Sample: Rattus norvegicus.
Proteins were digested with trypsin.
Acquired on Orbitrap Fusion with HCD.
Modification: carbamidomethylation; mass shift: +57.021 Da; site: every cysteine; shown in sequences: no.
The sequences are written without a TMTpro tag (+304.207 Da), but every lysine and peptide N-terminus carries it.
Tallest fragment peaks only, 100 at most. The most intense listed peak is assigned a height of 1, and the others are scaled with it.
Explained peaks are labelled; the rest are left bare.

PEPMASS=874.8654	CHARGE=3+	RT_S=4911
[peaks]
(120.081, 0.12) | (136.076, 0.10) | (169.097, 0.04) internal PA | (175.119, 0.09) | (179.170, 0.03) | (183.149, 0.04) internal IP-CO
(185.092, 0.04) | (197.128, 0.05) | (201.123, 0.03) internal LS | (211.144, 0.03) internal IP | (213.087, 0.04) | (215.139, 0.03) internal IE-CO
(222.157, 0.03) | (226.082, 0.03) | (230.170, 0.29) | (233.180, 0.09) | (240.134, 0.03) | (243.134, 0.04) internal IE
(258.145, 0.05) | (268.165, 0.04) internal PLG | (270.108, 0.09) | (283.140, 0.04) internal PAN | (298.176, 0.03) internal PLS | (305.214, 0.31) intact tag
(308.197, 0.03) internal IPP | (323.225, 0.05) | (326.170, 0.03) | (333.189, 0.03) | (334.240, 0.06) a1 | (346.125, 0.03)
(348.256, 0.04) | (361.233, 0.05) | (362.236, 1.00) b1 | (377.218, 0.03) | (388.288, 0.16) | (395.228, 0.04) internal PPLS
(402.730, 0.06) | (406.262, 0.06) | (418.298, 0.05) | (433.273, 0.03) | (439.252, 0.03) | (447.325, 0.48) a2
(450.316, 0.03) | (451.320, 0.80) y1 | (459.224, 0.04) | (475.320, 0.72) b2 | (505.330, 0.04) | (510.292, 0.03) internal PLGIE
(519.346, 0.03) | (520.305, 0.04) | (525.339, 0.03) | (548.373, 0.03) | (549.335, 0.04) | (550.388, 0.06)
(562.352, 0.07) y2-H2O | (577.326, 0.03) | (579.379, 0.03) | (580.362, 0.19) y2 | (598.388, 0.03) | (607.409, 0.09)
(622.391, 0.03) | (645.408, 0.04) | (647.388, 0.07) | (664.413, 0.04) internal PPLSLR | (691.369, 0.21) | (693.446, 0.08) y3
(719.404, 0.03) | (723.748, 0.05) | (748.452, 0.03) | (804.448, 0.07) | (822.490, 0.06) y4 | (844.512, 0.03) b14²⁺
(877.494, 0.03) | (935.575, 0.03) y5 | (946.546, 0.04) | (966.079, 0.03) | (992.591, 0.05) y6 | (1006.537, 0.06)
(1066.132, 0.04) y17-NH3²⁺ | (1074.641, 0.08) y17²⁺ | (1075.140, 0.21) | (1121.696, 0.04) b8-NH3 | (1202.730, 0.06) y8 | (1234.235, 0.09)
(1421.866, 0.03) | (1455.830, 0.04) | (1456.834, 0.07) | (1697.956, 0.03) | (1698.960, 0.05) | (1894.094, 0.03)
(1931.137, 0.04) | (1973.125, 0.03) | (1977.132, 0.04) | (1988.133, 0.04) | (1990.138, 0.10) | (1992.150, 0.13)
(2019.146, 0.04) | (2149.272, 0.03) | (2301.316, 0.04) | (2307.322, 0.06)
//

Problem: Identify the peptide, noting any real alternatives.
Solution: GIPPLSLRPANPLGIEIEK
Assignment confidence: secure, 99%

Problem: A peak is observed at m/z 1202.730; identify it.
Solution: The peak at m/z 1202.730 comes from y8, that is, the last 8 residues (PLGIEIEK), charge 1+.

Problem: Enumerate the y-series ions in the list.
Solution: y1, y2, y3, y4, y5, y6, y8 and y17.